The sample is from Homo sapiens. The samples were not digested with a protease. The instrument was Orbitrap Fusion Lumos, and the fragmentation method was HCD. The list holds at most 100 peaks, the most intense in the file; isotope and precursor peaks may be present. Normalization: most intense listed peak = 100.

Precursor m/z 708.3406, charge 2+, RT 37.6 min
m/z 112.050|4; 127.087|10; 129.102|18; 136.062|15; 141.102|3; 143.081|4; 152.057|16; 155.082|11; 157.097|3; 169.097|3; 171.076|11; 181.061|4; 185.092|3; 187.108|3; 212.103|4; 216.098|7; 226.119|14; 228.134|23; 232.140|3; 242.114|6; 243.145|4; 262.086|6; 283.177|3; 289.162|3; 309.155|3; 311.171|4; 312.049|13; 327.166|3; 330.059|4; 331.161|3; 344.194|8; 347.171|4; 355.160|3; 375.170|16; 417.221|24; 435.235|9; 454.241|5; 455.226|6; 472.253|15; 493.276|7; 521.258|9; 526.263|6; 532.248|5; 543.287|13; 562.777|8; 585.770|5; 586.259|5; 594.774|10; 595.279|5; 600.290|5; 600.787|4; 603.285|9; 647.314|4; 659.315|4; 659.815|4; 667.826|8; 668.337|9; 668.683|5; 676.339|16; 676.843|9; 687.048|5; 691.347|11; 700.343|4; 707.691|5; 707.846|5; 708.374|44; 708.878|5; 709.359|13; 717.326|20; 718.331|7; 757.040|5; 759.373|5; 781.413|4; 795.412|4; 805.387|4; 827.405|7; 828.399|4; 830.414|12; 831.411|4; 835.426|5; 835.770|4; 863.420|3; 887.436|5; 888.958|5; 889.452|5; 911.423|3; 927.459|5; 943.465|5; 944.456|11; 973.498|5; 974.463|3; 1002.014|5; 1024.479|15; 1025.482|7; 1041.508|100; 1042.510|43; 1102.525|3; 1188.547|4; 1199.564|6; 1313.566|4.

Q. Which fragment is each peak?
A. 289.162 (y2 +RN); 417.221 (y3 +Q); 532.248 (y4 +D); 603.285 (y5 +A); 717.326 (y6 +N); 830.414 (y7 +L); 944.456 (y8 +N); 1041.508 (y9 +P); 521.258 (y9^2); 1188.547 (y10 +M[Oxidation]); 594.774 (y10^2); 228.134 (b2 +LN); 375.170 (b3 +M[Oxidation]); 586.259 (b5 +PN); 1024.479 (y9-17); 562.777 (y10-64^2); 585.770 (y10-18^2); 311.171 (b3-64); 347.171 (a3); 676.339 (precursor-64^2); 595.279 (y10^2 isotope); 676.843 (precursor-64^2 isotope); 718.331 (y6 isotope); 831.411 (y7 isotope); 1025.482 (y9-17 isotope); 1042.510 (y9 isotope)

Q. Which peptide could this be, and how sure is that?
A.
- LNM[Oxidation]PNLNADQRN | 0.99